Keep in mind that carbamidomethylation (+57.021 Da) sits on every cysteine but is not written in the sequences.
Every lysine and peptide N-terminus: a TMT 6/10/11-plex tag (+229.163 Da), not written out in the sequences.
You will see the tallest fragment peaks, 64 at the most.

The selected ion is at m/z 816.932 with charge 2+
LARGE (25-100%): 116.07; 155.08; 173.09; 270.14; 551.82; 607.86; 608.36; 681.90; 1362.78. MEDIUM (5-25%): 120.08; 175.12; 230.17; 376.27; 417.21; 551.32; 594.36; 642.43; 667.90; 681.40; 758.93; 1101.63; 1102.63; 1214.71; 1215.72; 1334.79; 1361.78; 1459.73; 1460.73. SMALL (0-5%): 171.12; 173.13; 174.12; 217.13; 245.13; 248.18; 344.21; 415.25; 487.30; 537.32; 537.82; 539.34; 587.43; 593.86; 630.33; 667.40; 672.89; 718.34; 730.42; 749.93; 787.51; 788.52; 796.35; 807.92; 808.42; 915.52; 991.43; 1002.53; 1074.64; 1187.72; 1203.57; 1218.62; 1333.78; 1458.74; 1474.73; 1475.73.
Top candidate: NAGMDTGDILLQR
Confidence: very low
Observed mass: 1631.849 Da
Labelled peaks: 230.17 intact tag, 175.12 y1, 642.43 y5, 991.43 b8, 808.42 parent-NH3++, 718.34 b5, 915.52 y8, 344.21 b1, 1458.74 b12, 415.25 b2, 807.92 parent-H2O++, 1218.62 y11

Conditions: The sample was obtained from Oceanidesulfovibrio marinus. The sample: run type: fraction series; strain: CS1; material: cells. For digestion, trypsin was used. MS instrument: Q Exactive Plus | fragmentation: HCD.